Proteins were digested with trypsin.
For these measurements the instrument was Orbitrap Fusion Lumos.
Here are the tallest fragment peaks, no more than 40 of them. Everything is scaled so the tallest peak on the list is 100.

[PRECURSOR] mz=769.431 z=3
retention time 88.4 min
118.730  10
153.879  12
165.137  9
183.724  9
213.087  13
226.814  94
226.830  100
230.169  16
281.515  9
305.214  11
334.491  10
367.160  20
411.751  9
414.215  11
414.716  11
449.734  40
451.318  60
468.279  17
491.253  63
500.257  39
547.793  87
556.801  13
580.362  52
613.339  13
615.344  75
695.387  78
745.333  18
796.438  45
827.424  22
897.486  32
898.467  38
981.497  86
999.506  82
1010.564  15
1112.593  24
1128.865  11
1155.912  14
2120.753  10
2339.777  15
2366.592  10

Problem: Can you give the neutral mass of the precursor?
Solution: 2305.271 Da, obtained as 3 × (m/z − 1.00728).

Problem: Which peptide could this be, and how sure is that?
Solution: [TMTpro]-YFPDATILALTTN[Deamidated]EK[TMTpro]
Conf.: 0.99
Alternative assignments: none found

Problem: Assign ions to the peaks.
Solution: 451.32 -> y1; 580.36 -> y2; 695.39 -> y3; 796.44 -> y4; 897.49 -> y5; 1010.56 -> y6; 468.28 -> b1; 615.34 -> b2; 827.42 -> b4; 898.47 -> b5; 999.51 -> b6; 1112.59 -> b7; 981.50 -> b6-H2O; 213.09 -> int(PD); 305.21 -> intact tag

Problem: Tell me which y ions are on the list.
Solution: y1, y2, y3, y4, y5 and y6.

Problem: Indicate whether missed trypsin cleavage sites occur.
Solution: No, none.